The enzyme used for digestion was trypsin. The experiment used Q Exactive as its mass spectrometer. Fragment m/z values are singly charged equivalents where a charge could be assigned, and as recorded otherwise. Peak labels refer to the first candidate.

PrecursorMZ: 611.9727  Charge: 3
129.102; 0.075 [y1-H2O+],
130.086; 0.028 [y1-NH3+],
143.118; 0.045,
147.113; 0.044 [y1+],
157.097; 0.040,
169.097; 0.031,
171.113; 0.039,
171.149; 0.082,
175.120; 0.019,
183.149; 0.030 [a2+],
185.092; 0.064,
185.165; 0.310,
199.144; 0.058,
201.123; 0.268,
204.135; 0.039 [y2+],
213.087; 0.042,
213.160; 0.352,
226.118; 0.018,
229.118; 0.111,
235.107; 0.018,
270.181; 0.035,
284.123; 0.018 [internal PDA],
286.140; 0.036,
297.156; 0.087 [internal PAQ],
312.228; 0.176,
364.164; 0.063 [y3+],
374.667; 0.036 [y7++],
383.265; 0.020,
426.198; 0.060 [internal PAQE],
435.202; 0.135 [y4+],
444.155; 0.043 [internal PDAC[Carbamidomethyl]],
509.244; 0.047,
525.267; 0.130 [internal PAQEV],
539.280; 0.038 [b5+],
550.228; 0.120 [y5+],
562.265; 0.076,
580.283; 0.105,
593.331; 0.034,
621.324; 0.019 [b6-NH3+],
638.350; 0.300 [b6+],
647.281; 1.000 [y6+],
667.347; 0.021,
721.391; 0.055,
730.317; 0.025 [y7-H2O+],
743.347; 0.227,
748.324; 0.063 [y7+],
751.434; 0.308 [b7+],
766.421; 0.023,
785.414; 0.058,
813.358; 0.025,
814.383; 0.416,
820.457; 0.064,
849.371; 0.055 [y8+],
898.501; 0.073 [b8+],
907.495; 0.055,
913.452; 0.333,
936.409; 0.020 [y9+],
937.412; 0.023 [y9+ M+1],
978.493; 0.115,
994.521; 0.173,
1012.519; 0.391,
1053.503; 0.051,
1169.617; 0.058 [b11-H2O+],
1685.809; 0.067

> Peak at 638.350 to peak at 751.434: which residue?
Difference 113.084, in line with leucine or isoleucine (L/I) (residue mass 113.084).

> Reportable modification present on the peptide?
Reportable modification: yes; carbamidomethylation on C15.

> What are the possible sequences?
{"IPAQEVLFSTTPDAC[Carbamidomethyl]GK": 0.99}

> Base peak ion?
The peak at m/z 647.281 is y6+: the last 6 residues (PDACGK), charge 1+.

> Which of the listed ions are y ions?
y1, y2, y3, y4, y5, y6, y7, y8 and y9.

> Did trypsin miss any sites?
No.

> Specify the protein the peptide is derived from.
C2 domain-containing protein (NEMVEDRAFT_v1g98802, A7RZG6), residues 597 to 613.